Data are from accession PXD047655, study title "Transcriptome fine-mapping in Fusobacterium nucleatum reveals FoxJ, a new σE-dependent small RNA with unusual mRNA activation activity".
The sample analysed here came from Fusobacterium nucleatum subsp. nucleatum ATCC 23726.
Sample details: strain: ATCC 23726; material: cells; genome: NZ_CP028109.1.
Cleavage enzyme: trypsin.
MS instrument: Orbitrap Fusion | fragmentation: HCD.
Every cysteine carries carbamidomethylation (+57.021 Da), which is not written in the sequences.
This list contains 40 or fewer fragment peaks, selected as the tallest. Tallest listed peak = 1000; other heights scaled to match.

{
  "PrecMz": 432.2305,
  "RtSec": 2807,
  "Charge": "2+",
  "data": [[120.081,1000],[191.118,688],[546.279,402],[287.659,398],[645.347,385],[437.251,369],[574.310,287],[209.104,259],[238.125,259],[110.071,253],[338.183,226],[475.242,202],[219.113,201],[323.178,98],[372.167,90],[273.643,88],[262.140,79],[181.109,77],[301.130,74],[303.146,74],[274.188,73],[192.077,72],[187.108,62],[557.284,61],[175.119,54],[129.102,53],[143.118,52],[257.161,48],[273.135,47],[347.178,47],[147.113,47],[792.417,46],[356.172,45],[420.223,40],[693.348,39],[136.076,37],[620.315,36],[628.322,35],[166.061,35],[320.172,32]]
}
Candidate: AFAHYRV, 99%
Formula: C41H58N12O9 | Mass error: +1.7 ppm | Matched intensity: 72% | Bond coverage: 5 of 6 | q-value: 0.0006 | Species: Fusobacterium nucleatum | Neutral mass: 862.446 Da | Residues the ladder does not order: R6-V7
Fragment ions:
  120.081 immonium F
  191.118 a2
  287.659 y4++
  645.347 y5
  437.251 y3
  574.310 y4
  209.104 int. AH
  110.071 immonium H
  219.113 b2
  323.178 y5++
  372.167 int. AHY
  181.109 int. AH-CO
  301.130 int. HY
  274.188 y2
  557.284 y4-NH3
  257.161 y2-NH3
  273.135 int. HY-CO
  792.417 y6
  356.172 int. FAH
  420.223 y3-NH3
  136.076 immonium Y
  628.322 y5-NH3
  320.172 int. YR